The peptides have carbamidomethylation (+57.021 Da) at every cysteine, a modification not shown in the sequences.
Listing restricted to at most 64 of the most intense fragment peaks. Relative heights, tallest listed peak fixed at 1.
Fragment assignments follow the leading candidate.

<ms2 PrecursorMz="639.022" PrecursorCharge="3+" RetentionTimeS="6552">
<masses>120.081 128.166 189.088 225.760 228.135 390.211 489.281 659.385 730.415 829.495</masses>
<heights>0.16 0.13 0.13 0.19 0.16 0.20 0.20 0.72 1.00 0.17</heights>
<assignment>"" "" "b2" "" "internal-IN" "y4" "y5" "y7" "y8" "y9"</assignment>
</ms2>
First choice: STIDSLEINLVAGLVSAGR
How sure: 0.90
Modifications: none
Elemental formula: C82H143N23O29
Monoisotopic mass: 1914.0422 Da
Intensity explained: 84%
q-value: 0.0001
Measured neutral mass: 1914.044 Da
Residues the ladder does not order: S1-T2, I3-L10, G13-L14, S16-R19

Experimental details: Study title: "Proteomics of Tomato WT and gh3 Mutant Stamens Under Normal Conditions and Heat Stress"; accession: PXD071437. The sample derives from Solanum lycopersicum. Conditions of this sample: strain: Micro-Tom; material: stamens from 10 mm floral buds. Protein digestion was performed with trypsin. Instrument = Q Exactive.